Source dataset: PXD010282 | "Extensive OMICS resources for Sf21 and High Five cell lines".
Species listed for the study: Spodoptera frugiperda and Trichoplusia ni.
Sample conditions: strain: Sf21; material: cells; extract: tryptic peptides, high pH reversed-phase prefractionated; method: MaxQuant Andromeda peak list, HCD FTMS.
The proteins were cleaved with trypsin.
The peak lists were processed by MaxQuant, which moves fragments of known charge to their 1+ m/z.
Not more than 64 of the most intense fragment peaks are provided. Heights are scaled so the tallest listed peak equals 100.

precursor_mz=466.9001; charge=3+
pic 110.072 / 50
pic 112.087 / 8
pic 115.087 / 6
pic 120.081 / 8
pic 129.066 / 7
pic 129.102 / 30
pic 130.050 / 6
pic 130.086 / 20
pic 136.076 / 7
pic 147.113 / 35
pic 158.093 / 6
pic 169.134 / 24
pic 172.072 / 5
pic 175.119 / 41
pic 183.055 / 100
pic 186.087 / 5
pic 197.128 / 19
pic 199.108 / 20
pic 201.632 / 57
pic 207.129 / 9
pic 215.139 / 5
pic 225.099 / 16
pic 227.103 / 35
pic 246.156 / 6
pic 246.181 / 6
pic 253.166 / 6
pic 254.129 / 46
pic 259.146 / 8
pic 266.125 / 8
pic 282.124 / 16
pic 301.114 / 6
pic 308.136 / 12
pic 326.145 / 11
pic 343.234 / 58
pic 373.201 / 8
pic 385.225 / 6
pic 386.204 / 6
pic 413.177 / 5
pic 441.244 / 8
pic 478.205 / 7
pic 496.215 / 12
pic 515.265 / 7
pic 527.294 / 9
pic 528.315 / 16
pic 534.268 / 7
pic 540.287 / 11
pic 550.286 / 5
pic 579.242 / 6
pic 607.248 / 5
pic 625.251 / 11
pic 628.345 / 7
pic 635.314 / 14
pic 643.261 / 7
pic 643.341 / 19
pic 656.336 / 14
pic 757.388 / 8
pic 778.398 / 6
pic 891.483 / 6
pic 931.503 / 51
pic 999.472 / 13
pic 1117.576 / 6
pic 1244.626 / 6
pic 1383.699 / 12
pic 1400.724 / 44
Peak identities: y3 343.234, immonium H 110.072, y1 147.113, y1-H2O 129.102, y1-NH3 130.086, y6 643.341, y5 528.315, b3-H2O 308.136, b5-H2O 496.215, b3 326.145, y2 246.181, internal DGQ 301.114, b4 413.177
Peptide call: TSHSTELDGQPVK
ID confidence: secure, 99%
Modifications: none
Chemical formula: C58H95N17O23
Theoretical neutral mass: 1397.6787 Da
Precursor mass error: -0.1 ppm
Matched intensity: 27%
Order not fixed by the main ion series: T1-H3, T5-L7, G9-Q10